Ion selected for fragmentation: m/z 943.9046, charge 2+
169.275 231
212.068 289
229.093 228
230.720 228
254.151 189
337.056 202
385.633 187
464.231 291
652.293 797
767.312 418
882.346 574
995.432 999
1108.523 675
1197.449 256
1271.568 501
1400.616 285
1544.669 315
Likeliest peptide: NNNGSEYLIDDGMGTMR
Confidence: 99%
PTMs: none; Formula: C75H119N23O30S2; Precursor mass error: +0.6 ppm; Explained intensity: 81%; Bond coverage: 10 of 16; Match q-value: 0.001; Measured neutral mass: 1885.795 Da; Peptide ends: one end was not made by the enzyme; Residues whose order the peaks leave open: G4-S5, G12-M13, G14-R17
Peak assignments: b2-NH3 (212.068); b2 (229.093); y4 (464.231); y6 (652.293); y7 (767.312); y8 (882.346); y9 (995.432); y10 (1108.523); y11 (1271.568); y12 (1400.616); y14 (1544.669)

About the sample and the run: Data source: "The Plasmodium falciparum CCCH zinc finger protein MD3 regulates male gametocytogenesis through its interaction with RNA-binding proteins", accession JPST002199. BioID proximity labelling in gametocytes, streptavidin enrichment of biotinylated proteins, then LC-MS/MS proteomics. Sample conditions: organism: Plasmodium falciparum. Peptides were generated by digestion with trypsin. The fragmentation method was HCD.